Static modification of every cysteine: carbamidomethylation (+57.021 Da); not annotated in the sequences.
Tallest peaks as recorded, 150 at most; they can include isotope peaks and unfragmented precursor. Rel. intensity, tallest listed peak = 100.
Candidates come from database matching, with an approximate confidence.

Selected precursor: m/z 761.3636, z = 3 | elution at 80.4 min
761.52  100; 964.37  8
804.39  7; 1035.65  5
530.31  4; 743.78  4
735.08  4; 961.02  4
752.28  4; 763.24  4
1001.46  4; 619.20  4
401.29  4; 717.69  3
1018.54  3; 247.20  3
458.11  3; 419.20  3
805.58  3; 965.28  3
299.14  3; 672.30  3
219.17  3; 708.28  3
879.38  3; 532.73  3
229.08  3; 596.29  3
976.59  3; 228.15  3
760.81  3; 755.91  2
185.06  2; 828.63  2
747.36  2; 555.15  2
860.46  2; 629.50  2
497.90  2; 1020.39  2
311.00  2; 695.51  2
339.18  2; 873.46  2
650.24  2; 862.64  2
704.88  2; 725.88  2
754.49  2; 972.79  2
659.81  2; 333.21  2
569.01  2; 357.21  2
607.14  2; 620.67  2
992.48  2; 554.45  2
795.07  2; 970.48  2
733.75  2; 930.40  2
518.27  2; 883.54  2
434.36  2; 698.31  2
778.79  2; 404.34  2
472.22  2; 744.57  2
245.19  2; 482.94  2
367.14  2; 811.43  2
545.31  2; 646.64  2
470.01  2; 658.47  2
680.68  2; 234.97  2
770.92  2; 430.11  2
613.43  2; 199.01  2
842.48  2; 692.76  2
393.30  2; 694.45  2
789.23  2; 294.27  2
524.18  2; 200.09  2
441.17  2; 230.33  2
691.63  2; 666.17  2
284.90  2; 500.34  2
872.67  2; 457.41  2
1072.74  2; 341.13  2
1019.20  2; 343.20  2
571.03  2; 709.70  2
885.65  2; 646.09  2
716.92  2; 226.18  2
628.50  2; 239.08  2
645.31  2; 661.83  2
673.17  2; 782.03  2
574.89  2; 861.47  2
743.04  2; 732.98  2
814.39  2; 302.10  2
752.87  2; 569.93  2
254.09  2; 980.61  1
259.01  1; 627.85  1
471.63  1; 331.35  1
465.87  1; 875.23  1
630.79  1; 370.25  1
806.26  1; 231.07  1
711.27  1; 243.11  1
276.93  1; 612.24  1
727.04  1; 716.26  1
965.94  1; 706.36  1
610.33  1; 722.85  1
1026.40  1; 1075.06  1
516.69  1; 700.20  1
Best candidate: FVPGVIYVDEGAACGQSLEDR
Estimated probability: 0.99
Could also be: none in contention
Modifications: only the fixed ones; Share of listed intensity explained: 13%; Bonds covered: 10 of 20; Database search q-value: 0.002; From protein: Cytoplasmic tRNA 2-thiolation protein 2 (Ctu2, Q3U308); Species: Mus musculus
Ions assigned:
a(2)	219.17
b(2)	247.20
b(4)	401.29
y(3)	419.20
b(5)	500.34
b(6)	613.43
y(5)	619.20
b(13)++	659.81
y(6)	747.36
y(7)	804.39
y(7) M+1	805.58
y(8)	964.37
y(8) M+1	965.28
y(19)++	1018.54
y(9)	1035.65

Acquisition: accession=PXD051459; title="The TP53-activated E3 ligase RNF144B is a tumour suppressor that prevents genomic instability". Material from Mus musculus was analysed. Sample conditions: material: oncogene-expressing (E1A, HRas G12V) mouse embryonic fibroblasts; genotype: control shRNA (Renilla); medium: DMEM with 10% FBS. Protease: trypsin. Run on Orbitrap Eclipse, fragmented with HCD. The fragment scans are low resolution (about ±0.5 m/z).